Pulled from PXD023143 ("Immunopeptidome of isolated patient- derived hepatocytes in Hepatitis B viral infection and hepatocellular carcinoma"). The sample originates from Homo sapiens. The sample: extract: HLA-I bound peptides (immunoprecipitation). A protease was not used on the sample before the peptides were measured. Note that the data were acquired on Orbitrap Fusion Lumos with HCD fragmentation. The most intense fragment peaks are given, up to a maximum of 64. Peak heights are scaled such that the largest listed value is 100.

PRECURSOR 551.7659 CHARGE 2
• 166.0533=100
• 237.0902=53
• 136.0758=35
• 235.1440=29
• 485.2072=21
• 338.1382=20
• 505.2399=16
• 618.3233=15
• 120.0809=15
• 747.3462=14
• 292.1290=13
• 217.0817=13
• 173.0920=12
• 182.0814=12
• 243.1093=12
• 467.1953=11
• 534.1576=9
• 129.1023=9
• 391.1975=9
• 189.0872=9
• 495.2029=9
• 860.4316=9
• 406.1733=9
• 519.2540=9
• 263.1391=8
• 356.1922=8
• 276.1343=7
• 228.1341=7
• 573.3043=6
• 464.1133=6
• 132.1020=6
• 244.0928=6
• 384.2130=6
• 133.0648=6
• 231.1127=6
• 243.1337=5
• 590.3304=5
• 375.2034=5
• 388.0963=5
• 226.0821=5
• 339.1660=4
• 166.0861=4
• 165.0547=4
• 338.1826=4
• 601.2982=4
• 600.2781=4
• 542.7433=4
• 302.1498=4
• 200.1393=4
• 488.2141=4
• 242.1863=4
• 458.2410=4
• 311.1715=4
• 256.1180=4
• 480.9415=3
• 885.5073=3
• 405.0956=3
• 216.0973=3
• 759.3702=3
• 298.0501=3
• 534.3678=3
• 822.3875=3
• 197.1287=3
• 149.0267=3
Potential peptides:
#1 VYQNIFTAM(+15.99): 0.99
PTMs: oxidation on M9 | Chemical formula: C50H75N11O15S | Monoisotopic mass: 1101.5165 Da | Backbone bonds with an ion: 7 of 8 | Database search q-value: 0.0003 | Neutral mass: 1101.517 Da | Order not fixed by the main ion series: V1-Y2
Peak assignments:
• 166.0533=100 "y1"
• 237.0902=53 "y2"
• 136.0758=35 "imm(Y)"
• 235.1440=29 "a2"
• 485.2072=21 "y4"
• 338.1382=20 "y3"
• 505.2399=16 "b4"
• 618.3233=15 "b5"
• 120.0809=15 "imm(F)"
• 747.3462=14 "?"
• 292.1290=13 "int. YQ"
• 217.0817=13 "?"
• 173.0920=12 "y2-CH4SO"
• 182.0814=12 "?"
• 243.1093=12 "int. QN"
• 467.1953=11 "y4-H2O"
• 534.1576=9 "?"
• 129.1023=9 "?"
• 391.1975=9 "b3"
• 189.0872=9 "?"
• 495.2029=9 "?"
• 860.4316=9 "?"
• 406.1733=9 "int. YQN"
• 519.2540=9 "int. YQNI"
• 263.1391=8 "b2"
• 356.1922=8 "int. QNI"
• 276.1343=7 "?"
• 228.1341=7 "int. NI"
• 573.3043=6 "?"
• 464.1133=6 "?"
• 132.1020=6 "?"
• 244.0928=6 "?"
• 384.2130=6 "?"
• 133.0648=6 "?"
• 231.1127=6 "?"
• 243.1337=5 "?"
• 590.3304=5 "a5"
• 375.2034=5 "int. NIF"
• 388.0963=5 "?"
• 226.0821=5 "?"
• 339.1660=4 "?"
• 166.0861=4 "?"
• 165.0547=4 "?"
• 338.1826=4 "?"
• 601.2982=4 "b5-NH3"
• 600.2781=4 "?"
• 542.7433=4 "?"
• 302.1498=4 "?"
• 200.1393=4 "int. NI-CO"
• 488.2141=4 "b4-NH3"
• 242.1863=4 "?"
• 458.2410=4 "?"
• 311.1715=4 "?"
• 256.1180=4 "?"
• 480.9415=3 "?"
• 885.5073=3 "?"
• 405.0956=3 "?"
• 216.0973=3 "?"
• 759.3702=3 "?"
• 298.0501=3 "?"
• 534.3678=3 "?"
• 822.3875=3 "y7-H2O"
• 197.1287=3 "?"
• 149.0267=3 "?"